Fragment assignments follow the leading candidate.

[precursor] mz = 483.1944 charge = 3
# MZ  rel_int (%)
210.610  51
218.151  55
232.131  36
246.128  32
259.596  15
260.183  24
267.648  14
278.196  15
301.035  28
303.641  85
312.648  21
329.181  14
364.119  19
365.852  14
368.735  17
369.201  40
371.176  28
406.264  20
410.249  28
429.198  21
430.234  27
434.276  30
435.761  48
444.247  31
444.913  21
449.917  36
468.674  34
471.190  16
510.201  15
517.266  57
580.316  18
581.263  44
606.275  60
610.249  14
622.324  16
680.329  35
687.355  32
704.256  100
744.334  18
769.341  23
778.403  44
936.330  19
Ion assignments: 210.610: b4-H3PO4 2+, 218.151: y2, 246.128: b5-H3PO4 2+, 259.596: b4 2+, 303.641: b6-H3PO4 2+, 329.181: y3-H2O, 364.119: int. SM(+15.99)E, 430.234: y4-CH4SO, 468.674: b8-H2O 2+, 517.266: y5-CH4SO, 581.263: y5, 606.275: b6-H3PO4, 680.329: y6-CH4SO, 704.256: b6, 744.334: y6, 769.341: b7-H3PO4, 936.330: b8-H2O
Leading candidate: HRGS(+79.97)ADYSM(+15.99)EAK 0.90
PTMs: phosphorylation on S4 and oxidation on M9
Theoretical neutral mass: 1446.5599 Da
Explained intensity: 52%
Cleavages seen: 4 of 11
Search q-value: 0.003
Protein: Transducin-like enhancer protein 3 (TLE3, Q04726)
Protein positions: 214-225
Measured neutral mass: 1446.561 Da

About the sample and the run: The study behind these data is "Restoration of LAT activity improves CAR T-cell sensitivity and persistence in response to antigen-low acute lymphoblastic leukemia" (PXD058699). Sample species: Homo sapiens. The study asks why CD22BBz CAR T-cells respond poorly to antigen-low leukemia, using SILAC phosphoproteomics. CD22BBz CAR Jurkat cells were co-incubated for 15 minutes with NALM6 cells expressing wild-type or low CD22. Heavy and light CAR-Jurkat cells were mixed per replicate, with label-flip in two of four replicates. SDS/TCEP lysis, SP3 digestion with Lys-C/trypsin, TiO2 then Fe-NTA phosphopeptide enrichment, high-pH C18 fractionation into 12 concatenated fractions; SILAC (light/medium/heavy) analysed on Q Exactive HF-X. Digestion was done with trypsin. Mass spectrometer used: Q Exactive HF-X. These are deconvoluted peaks, so an ion of higher charge, the precursor included, can appear at its 1+ m/z.